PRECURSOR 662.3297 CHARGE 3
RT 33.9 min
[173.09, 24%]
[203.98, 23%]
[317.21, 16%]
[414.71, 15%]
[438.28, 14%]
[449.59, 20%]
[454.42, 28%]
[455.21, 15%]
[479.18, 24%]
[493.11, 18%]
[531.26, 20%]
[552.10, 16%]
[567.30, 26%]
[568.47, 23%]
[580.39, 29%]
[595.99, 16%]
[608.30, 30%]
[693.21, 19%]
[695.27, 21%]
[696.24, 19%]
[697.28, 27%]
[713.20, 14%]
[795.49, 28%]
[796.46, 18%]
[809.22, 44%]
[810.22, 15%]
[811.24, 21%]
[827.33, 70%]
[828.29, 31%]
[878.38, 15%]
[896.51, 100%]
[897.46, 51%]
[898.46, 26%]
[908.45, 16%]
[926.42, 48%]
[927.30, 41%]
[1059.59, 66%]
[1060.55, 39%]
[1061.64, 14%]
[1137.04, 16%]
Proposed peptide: ESHNSASNVYTVELHIGK
Estimated probability: 99%
Next best: nothing close
Modifications: none; Bonds covered: 8 of 17; From protein: Myosin-binding protein C, fast-type (MYBPC2, Q14324); Position in protein: 108-125; Taxon: Homo sapiens; Observed mass: 1983.967 Da
Fragment ions:
  317.21 y3
  454.42 y4
  567.30 y5
  795.49 y7
  896.51 y8
  1059.59 y9
  713.20 b7
  827.33 b8
  926.42 b9
  595.99 b11++
  695.27 b7-H2O
  809.22 b8-H2O
  796.46 y7 M+1
  810.22 b8-H2O M+1
  828.29 b8 M+1
  897.46 y8 M+1
  1060.55 y9 M+1

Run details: Sample origin: Homo sapiens. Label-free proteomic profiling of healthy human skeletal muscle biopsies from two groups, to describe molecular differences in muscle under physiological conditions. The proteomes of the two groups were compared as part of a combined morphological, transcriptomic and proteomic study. Experimental condition: material: skeletal muscle biopsy; clinical group: healthy (no neuromuscular disorder); extract: whole tissue protein lysate, tryptic digest. Proteolysis: trypsin. Acquired on Orbitrap Fusion Lumos with HCD. Fragment m/z values are accurate only to about 0.5.